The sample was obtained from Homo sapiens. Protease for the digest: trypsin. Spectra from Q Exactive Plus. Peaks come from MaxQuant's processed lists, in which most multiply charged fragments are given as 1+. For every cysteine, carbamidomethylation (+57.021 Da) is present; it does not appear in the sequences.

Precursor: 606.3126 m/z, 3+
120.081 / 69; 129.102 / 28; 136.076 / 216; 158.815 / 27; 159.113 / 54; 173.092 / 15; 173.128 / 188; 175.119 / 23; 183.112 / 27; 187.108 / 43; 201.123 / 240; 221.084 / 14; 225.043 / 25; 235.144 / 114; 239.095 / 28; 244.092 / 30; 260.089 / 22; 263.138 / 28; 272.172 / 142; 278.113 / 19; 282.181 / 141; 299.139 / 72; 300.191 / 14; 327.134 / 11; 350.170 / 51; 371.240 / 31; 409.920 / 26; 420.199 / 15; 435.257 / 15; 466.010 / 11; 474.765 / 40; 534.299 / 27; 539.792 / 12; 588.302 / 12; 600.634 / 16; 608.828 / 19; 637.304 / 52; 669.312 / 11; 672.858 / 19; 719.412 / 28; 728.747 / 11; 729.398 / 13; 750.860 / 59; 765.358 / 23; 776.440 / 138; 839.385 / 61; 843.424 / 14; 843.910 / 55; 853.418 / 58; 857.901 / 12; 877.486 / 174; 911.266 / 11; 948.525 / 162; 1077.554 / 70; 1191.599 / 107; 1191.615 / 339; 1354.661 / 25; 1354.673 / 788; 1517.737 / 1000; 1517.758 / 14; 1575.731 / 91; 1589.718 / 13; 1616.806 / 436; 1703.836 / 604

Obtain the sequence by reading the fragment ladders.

The precursor is at m/z 606.3126, its charge is 3+, and its neutral mass is 1815.916 Da.

y ladder, read from the C-terminal end, beginning with water plus a proton (19.018):
y1 175.119: +156.101 = R
y2 272.172: +97.053 = P
y3 371.240: +99.068 = V
y4 534.299: +163.059 = Y
y6 719.412: +185.113 = a mass that would fit G + K
y7 776.440: +57.028 = G
y8 877.486: +101.046 = T
y9 948.525: +71.039 = A
y11 1191.615: +243.090 = a mass that would fit D + Q, or E + N, or G + W
y12 1354.673: +163.058 = Y
y13 1517.737: +163.064 = Y
y14 1616.806: +99.069 = V
y15 1703.836: +87.030 = S
Step from the final y ion to the whole peptide (MH+): 113.09 = L/I

b ions read from the N-terminal end; the starting point is a proton (1.007):
b2 201.123: +200.116 = a mass that would fit L/I + S, or T + V
b3 300.191: +99.068 = V

These steps get as far as LSVYY<243.090>ATG<185.113>YVPR, leaving the gaps open. Read L as L or I.

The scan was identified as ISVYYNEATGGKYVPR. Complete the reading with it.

NE accounts for the 243.090 gap (calc. 243.086).
GK accounts for the 185.113 gap (calc. 185.116).
Its calculated mass is 1815.916 Da, and the precursor gives 1815.916.

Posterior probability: 99%
Peak identities: 136.076 is imm Y | 159.113 is int SV-CO | 173.092 is int AT | 173.128 is a2 | 175.119 is y1 | 183.112 is b2-H2O | 187.108 is int SV | 201.123 is b2 | 235.144 is int VY-CO | 244.092 is int NE | 263.138 is int VY | 272.172 is y2 | 278.113 is int YN | 282.181 is b3-H2O | 299.139 is int YY-CO | 300.191 is b3 | 327.134 is int YY | 350.170 is int SVY | 371.240 is y3 | 474.765 is y9++ | 534.299 is y4 | 600.634 is precursor-NH3+++ | 719.412 is y6 | 750.860 is y13-NH3++ | 776.440 is y7 | 843.424 is y15-H2O++ | 843.910 is y15-NH3++ | 877.486 is y8 | 948.525 is y9 | 1191.615 is y11 | 1354.673 is y12 | 1517.737 is y13 | 1616.806 is y14 | 1703.836 is y15